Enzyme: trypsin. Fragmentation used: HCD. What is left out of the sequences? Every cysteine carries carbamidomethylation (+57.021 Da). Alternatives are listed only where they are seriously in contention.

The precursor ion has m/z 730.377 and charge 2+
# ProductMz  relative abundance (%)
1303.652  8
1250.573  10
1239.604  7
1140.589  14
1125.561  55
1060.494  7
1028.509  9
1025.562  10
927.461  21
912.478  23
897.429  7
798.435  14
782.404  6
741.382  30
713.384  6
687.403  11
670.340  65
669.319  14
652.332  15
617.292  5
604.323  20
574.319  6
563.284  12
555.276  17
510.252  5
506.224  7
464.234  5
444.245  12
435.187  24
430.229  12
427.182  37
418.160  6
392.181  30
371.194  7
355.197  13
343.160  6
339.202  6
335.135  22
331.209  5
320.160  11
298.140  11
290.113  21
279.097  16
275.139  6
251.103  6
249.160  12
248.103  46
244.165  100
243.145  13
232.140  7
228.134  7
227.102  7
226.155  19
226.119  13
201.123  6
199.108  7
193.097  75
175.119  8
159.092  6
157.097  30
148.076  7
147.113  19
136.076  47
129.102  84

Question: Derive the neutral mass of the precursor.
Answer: 1458.739 Da, where the mass equals 2 times (m/z − 1.00728).

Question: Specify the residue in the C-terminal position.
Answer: K, that is, lysine.

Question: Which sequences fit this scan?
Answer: (carb)-IYDLNKPEAEPK
Confidence: 99%

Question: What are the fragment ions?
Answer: y1 +K = 147.113, y2 +P = 244.165, y4 +AE = 444.245, y6 +PE = 670.340, y7 +K = 798.435, y8 +N = 912.478, y9 +L = 1025.562, y10 +D = 1140.589, y11 +Y = 1303.652, y11^2+ = 652.332, b1 +(carb)-I = 157.097, b2 +Y = 320.160, b3 +D = 435.187, y2-H2O = 226.155, y3-H2O = 355.197, y5-H2O = 555.276, a1 = 129.102, internal PE-CO = 199.108, internal PE = 227.102, internal LN = 228.134, internal NK = 243.145, internal YD-CO = 251.103, internal YD = 279.097, internal PEA = 298.140, internal DLN = 343.160, internal YDL = 392.181, internal PEAE = 427.182, internal YDLN = 506.224, imm Y = 136.076

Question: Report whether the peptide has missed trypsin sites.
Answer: None present.

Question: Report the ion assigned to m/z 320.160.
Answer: m/z 320.160 is due to b2, that is, the first 2 residues (IY), charge 1+.

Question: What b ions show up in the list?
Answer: b1, b2 and b3.